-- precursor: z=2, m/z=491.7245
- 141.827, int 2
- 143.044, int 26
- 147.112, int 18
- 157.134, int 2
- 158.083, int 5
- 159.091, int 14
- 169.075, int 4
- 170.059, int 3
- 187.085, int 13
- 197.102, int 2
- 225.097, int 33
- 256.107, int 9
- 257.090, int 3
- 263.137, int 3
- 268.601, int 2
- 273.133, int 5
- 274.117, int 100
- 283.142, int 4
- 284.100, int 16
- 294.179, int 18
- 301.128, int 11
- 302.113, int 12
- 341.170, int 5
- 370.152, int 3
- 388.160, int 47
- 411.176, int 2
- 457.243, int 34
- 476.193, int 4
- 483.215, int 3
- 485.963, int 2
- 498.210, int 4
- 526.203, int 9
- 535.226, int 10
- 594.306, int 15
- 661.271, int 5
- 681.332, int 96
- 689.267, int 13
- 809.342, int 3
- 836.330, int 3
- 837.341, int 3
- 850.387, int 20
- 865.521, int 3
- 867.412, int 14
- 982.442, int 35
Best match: DWSHYFK (very strong, 99%)
Calculated monoisotopic mass: 981.4345 Da
Error: -0.0 ppm
Bond coverage: 6 of 6
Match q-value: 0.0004
Protein match: Keratin, type I cytoskeletal 18 (KRT18, P05783)
Location: 125-131
Organism: Homo sapiens
Precursor neutral mass: 981.434 Da
Fragment annotation:
  147.112 y1
  159.091 Imm-W
  197.102 internal SH-CO
  225.097 internal SH
  273.133 internal HY-CO
  274.117 a2
  284.100 b2-H2O
  294.179 y2
  301.128 internal HY
  302.113 b2
  341.170 y5²⁺
  370.152 internal SHY-H2O
  388.160 internal SHY
  411.176 internal WSH
  457.243 y3
  483.215 p-NH3²⁺
  498.210 a4
  526.203 b4
  535.226 internal SHYF
  594.306 y4
  661.271 a5
  681.332 y5
  689.267 b5
  836.330 b6
  837.341 b6 isotope
  850.387 y6-NH3
  867.412 y6
  982.442 p

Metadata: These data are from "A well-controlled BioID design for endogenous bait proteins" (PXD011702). Species sampled: Homo sapiens. Experimental condition: strain: HCT116; material: cells; treatment: doxorubicin and biotin; dose: doxorubicin 1 µM; biotin 50 µM; time: 24 h; medium: McCoy's 5A with dialyzed FBS; extract: streptavidin enrichment of biotinylated proteins. The digestion used trypsin. MS/MS acquired on Q Exactive. Fragment peaks have been charge-reduced to 1+ wherever their charge could be determined.